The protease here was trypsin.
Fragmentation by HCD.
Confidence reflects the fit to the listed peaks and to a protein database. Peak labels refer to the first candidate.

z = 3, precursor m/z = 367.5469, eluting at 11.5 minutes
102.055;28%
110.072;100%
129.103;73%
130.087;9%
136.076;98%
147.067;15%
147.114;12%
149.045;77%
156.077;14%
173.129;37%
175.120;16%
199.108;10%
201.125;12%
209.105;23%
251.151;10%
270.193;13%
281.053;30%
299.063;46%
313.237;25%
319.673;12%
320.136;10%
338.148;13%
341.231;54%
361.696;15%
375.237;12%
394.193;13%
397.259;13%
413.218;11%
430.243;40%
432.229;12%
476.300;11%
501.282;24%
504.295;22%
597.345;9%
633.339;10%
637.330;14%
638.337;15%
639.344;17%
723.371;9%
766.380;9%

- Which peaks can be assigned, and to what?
  102.055  E immonium
110.072  H immonium
129.103  y1-H2O
130.087  y1-NH3
136.076  Y immonium
147.114  y1
270.193  b2
313.237  a3
320.136  internal EAH-H2O
338.148  internal EAH
341.231  b3
397.259  y3
476.300  a4
504.295  b4
597.345  y5
633.339  b5

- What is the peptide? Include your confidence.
  1. RLAYEAHLK	confident

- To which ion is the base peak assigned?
  m/z 110.072 is H immonium: the immonium ion of histidine.

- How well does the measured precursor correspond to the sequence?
  The error is +4.6 ppm, given a calculated m/z of 367.5452.

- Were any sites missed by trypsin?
  The number of missed sites is 1: after R1.